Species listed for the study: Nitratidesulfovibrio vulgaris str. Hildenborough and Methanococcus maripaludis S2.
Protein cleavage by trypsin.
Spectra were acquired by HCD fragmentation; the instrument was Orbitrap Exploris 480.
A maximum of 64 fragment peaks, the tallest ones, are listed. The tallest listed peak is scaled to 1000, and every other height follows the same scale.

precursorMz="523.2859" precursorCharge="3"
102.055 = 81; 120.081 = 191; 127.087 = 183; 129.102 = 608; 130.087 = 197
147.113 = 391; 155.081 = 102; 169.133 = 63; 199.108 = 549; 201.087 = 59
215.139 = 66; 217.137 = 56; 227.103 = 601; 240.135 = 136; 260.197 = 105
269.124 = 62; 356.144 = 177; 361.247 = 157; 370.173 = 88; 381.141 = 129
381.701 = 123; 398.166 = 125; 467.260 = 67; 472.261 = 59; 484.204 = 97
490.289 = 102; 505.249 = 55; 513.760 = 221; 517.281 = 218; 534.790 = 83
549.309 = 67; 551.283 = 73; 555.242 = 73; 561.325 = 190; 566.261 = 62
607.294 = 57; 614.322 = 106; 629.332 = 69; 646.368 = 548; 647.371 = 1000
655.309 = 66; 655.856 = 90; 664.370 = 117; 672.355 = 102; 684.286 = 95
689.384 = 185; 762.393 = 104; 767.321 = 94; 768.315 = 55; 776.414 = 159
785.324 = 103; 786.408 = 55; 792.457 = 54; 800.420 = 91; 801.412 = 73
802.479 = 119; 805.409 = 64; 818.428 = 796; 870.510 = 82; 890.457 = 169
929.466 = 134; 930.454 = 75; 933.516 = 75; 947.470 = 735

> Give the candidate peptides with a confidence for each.
EKEIFEKLEFQK
Confidence: 99%

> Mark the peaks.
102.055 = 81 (a1+); 120.081 = 191 (F immonium); 127.087 = 183 (none); 129.102 = 608 (y1-H2O+); 130.087 = 197 (y1-NH3+)
147.113 = 391 (y1+); 155.081 = 102 (none); 169.133 = 63 (none); 199.108 = 549 (none); 201.087 = 59 (none)
215.139 = 66 (none); 217.137 = 56 (none); 227.103 = 601 (none); 240.135 = 136 (b2-H2O+); 260.197 = 105 (none)
269.124 = 62 (none); 356.144 = 177 (none); 361.247 = 157 (none); 370.173 = 88 (none); 381.141 = 129 (none)
381.701 = 123 (none); 398.166 = 125 (none); 467.260 = 67 (none); 472.261 = 59 (none); 484.204 = 97 (none)
490.289 = 102 (none); 505.249 = 55 (none); 513.760 = 221 (none); 517.281 = 218 (precursor-H2O+++); 534.790 = 83 (y8++)
549.309 = 67 (none); 551.283 = 73 (y4+); 555.242 = 73 (none); 561.325 = 190 (none); 566.261 = 62 (none)
607.294 = 57 (none); 614.322 = 106 (none); 629.332 = 69 (b5-H2O+); 646.368 = 548 (none); 647.371 = 1000 (none)
655.309 = 66 (none); 655.856 = 90 (y10++); 664.370 = 117 (y5+); 672.355 = 102 (none); 684.286 = 95 (none)
689.384 = 185 (none); 762.393 = 104 (none); 767.321 = 94 (none); 768.315 = 55 (none); 776.414 = 159 (none)
785.324 = 103 (none); 786.408 = 55 (none); 792.457 = 54 (y6+); 800.420 = 91 (none); 801.412 = 73 (none)
802.479 = 119 (none); 805.409 = 64 (none); 818.428 = 796 (none); 870.510 = 82 (none); 890.457 = 169 (none)
929.466 = 134 (none); 930.454 = 75 (none); 933.516 = 75 (none); 947.470 = 735 (none)

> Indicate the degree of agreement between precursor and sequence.
Calculated m/z 523.2837 implies an error of +4.1 ppm.

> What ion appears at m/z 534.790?
Peak at m/z 534.790, assigned y8++: the last 8 residues (FEKLEFQK), charge 2+.

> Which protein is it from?
Probable thymidylate kinase (tmk, Q6LYF7, Methanococcus maripaludis), residues 135 to 146.

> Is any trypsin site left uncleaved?
2, after K2 and K7.